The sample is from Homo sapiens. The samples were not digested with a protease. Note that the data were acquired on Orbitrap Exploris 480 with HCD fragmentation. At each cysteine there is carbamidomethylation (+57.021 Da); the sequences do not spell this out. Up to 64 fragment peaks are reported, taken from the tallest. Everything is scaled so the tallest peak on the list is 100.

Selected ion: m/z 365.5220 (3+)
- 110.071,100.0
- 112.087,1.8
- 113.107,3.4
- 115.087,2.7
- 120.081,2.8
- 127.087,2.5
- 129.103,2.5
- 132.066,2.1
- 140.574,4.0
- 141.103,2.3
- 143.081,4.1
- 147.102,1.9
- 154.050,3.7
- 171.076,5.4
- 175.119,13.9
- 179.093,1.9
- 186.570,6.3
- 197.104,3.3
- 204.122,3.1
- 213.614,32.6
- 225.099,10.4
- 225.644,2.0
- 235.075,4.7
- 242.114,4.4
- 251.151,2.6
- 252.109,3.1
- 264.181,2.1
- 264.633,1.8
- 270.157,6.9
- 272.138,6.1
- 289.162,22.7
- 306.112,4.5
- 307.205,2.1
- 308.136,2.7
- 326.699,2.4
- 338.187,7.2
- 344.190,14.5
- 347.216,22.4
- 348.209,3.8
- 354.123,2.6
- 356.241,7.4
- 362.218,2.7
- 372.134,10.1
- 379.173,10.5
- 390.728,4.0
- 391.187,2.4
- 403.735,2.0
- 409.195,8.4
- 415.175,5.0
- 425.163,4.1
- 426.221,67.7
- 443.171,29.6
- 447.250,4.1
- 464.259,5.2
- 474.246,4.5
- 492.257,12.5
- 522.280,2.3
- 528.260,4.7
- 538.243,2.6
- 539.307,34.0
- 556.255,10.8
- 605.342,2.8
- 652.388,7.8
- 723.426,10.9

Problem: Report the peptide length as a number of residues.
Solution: 9 residues long.

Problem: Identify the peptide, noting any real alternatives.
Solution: HSM[Oxidation]ALIHNR (confidence 0.99)

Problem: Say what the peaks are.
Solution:
m/z 110.071: Imm-H
m/z 112.087: Imm-R-NH3
m/z 175.119: y(1)
m/z 186.570: b(3)²⁺
m/z 197.104: a(2)
m/z 213.614: y(3)²⁺
m/z 225.099: b(2)
m/z 235.075: int SM[Oxidation]
m/z 251.151: int IH
m/z 252.109: int HN
m/z 270.157: y(4)²⁺
m/z 272.138: y(2)-NH3
m/z 289.162: y(2)
m/z 306.112: int SM[Oxidation]A
m/z 308.136: b(3)-CH4SO
m/z 326.699: y(5)²⁺
m/z 344.190: parent-CH4SO³⁺
m/z 354.123: b(3)-H2O
m/z 362.218: y(6)²⁺
m/z 372.134: b(3)
m/z 379.173: b(4)-CH4SO
m/z 409.195: y(3)-NH3
m/z 415.175: a(4)
m/z 425.163: b(4)-H2O
m/z 426.221: y(3)
m/z 443.171: b(4)
m/z 492.257: b(5)-CH4SO
m/z 522.280: y(4)-NH3
m/z 528.260: a(5)
m/z 538.243: b(5)-H2O
m/z 539.307: y(4)
m/z 556.255: b(5)
m/z 605.342: b(6)-CH4SO
m/z 652.388: y(5)
m/z 723.426: y(6)

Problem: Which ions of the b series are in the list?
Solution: b2, b3, b4 and b5.

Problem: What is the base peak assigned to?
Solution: The signal at m/z 110.071 is annotated Imm-H: the immonium ion of histidine.

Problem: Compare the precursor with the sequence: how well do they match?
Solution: The computed m/z is 365.5223; the error is therefore -0.8 ppm.

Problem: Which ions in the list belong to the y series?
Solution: y1, y2, y3, y4, y5 and y6.